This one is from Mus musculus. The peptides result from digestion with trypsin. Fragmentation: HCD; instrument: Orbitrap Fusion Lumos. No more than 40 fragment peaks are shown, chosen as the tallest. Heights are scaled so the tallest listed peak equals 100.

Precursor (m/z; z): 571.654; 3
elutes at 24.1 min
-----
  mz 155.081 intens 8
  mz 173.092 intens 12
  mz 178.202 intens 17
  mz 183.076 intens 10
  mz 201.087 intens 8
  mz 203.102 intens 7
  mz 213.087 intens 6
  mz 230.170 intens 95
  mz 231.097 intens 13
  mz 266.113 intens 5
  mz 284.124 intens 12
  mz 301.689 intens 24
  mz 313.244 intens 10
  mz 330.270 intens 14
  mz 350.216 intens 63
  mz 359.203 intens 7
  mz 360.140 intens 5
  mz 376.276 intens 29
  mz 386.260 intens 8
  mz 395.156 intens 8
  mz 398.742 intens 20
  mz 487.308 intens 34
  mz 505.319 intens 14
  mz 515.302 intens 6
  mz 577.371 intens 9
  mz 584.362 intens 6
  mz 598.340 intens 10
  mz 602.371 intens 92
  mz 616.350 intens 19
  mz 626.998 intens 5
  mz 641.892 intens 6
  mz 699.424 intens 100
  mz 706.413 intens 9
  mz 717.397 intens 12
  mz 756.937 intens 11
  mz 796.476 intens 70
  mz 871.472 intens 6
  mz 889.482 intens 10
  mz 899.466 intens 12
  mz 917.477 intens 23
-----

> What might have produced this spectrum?
EATEEK[TMT6plex]PPPEK[TMT6plex]
Posterior probability: 99%

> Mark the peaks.
y4 (699.42), intact tag (230.17), y3 (602.37), y5 (796.48), y4++ (350.22), y2-H2O (487.31), y1 (376.28), y3++ (301.69), b6 (917.48), y5++ (398.74), internal-EEK[TMT6plex] (616.35), y2 (505.32), internal-TE (231.10), b3-H2O (284.12), a2 (173.09), b6-H2O (899.47), internal-TEEK[TMT6plex] (717.40), y9++ (756.94), a6 (889.48), internal-EEK[TMT6plex]-H2O (598.34), b2-H2O (183.08), y8++ (706.41), y6++ (577.37), b2 (201.09), internal-TE-CO (203.10), internal-TE-H2O (213.09), y7++ (641.89), y3-H2O (584.36), internal-TEE (360.14)

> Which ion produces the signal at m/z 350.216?
Peak m/z 350.216 -> y4++: the last 4 residues (PPEK), charge 2+.

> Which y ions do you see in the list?
y1, y2, y3, y4, y5, y6, y7, y8 and y9.

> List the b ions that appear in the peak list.
b2 and b6.

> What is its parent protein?
Testis-expressed protein 2 (Tex2, Q6ZPJ0), residues 652 to 662.